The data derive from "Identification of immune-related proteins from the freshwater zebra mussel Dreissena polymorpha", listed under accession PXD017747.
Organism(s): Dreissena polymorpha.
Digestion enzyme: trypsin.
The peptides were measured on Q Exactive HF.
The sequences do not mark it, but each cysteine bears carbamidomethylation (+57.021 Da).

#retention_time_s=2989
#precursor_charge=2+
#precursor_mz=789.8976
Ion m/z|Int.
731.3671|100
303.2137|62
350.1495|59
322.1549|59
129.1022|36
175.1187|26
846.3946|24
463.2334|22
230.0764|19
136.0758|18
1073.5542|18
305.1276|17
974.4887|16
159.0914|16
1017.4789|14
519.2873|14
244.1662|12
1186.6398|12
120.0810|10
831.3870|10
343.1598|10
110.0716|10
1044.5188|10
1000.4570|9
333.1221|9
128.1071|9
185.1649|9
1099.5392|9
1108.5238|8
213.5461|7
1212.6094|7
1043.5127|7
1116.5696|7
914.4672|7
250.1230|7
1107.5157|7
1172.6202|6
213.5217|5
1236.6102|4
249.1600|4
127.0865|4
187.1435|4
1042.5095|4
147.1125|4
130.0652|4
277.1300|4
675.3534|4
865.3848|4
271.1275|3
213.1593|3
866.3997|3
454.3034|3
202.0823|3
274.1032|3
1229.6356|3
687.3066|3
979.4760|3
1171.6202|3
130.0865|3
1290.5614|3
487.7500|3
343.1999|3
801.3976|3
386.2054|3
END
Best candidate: no confident match